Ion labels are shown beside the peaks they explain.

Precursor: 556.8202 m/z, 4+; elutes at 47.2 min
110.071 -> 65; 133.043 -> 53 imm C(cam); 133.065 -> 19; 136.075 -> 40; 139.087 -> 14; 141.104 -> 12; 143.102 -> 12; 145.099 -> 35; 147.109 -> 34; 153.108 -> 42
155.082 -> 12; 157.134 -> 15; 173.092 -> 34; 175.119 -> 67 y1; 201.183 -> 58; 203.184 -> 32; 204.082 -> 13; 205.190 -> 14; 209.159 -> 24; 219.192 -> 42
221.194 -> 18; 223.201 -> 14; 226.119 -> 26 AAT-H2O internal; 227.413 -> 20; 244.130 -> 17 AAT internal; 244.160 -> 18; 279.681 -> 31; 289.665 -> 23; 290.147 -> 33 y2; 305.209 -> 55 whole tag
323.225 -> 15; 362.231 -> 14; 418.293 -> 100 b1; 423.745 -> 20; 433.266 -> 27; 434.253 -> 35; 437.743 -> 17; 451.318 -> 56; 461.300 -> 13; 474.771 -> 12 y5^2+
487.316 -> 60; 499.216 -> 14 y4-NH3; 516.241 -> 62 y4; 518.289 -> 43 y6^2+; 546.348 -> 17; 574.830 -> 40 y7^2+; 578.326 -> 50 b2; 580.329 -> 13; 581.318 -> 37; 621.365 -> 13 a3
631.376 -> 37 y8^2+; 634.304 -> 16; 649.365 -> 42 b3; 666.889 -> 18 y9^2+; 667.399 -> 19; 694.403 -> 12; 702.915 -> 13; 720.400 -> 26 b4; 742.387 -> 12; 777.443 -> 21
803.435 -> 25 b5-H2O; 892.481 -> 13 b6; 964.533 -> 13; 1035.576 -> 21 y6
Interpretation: [iTRAQ8plex]-LC[Carbamidomethyl]AATAAILSK[iTRAQ8plex]PEDR
Conf.: high, 99%
Mods: an iTRAQ 8-plex tag on the N-terminus, carbamidomethylation on C2 and an iTRAQ 8-plex tag on K11
Monoisotopic mass: 2223.2507 Da
Measured neutral mass: 2223.252 Da

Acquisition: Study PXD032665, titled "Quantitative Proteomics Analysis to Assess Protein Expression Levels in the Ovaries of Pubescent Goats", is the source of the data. The sample material stems from Capra hircus. The sample: strain: Anhui white goat; material: ovary; itraq mix: prepubertal and pubertal ovaries. The sample was digested using trypsin. The experiment used Q Exactive HF as its mass spectrometer.